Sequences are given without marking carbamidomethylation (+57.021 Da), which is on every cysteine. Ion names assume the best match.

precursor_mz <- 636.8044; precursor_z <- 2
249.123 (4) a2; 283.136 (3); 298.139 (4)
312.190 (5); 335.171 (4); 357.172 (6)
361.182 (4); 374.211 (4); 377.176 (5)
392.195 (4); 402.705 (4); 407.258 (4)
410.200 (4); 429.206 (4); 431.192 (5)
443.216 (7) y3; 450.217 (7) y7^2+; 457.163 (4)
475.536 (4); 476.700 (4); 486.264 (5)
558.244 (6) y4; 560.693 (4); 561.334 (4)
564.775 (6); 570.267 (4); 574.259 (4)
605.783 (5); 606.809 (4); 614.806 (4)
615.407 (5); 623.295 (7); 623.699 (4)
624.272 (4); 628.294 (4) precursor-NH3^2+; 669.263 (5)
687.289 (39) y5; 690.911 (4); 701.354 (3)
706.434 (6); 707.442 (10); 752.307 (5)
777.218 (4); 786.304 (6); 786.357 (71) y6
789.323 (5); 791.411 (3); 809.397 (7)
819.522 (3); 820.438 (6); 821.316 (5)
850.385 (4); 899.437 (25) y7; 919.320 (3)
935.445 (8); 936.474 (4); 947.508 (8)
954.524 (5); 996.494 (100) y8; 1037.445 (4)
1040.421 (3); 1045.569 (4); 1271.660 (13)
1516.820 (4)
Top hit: FEPIVEDMHR
Estimated confidence: 99%
Modifications: none
Molecular formula: C56H85N15O17S
Explained intensity: 50%
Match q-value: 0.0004
Organism: Mus musculus
Neutral mass: 1271.594 Da
Order taken from the database: F1-E2, M8-R10

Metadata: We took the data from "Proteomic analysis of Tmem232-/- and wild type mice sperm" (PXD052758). The origin of the sample is Mus musculus. The sample: material: sperm from caudal epididymis; time: 8 weeks old; multiplexed genotypes: Tmem232 knockout and wild type. The peptides come from proteins digested with trypsin. Analysis was carried out on timsTOF Pro. The software merged each recognised isotope cluster into one peak at charge 1.